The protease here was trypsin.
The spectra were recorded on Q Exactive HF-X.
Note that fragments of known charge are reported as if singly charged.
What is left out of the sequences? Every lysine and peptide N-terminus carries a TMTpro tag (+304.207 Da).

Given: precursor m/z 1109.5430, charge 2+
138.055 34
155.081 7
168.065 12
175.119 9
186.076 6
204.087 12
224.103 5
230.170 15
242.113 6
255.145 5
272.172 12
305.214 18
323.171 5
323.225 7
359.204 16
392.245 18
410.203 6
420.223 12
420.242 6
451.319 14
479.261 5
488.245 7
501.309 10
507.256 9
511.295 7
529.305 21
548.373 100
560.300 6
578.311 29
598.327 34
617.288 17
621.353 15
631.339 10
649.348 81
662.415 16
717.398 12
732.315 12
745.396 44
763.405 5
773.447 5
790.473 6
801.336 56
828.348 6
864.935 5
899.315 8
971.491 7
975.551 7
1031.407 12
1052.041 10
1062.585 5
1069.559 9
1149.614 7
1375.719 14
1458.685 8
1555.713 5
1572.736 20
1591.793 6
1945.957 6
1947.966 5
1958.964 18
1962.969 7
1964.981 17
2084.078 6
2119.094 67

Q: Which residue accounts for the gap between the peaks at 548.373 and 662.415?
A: Measured gap 114.042 versus residue mass 114.043: a match to asparagine (N).

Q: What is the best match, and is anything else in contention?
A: SHS[+79.9663]FPESSGQQNPK, 98%

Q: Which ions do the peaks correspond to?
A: 305.214: tag ion, 392.245: b1+, 451.319: y1+, 501.309: a2+, 511.295: b2-H2O+, 529.305: b2+, 548.373: y2+, 598.327: b3-H3PO4+, 662.415: y3+, 745.396: b4-H3PO4+, 773.447: y4-NH3+, 790.473: y4+, 864.935: y13-H3PO4++, 971.491: b6-H3PO4+, 975.551: y6+, 1062.585: y7+, 1149.614: y8+, 1375.719: y10+, 1458.685: b11-H3PO4+, 1572.736: b12-H3PO4+, 1591.793: y12-H3PO4+

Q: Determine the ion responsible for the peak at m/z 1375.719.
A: That peak, m/z 1375.719, is y10+: the last 10 residues (PESSGQQNPK), charge 1+.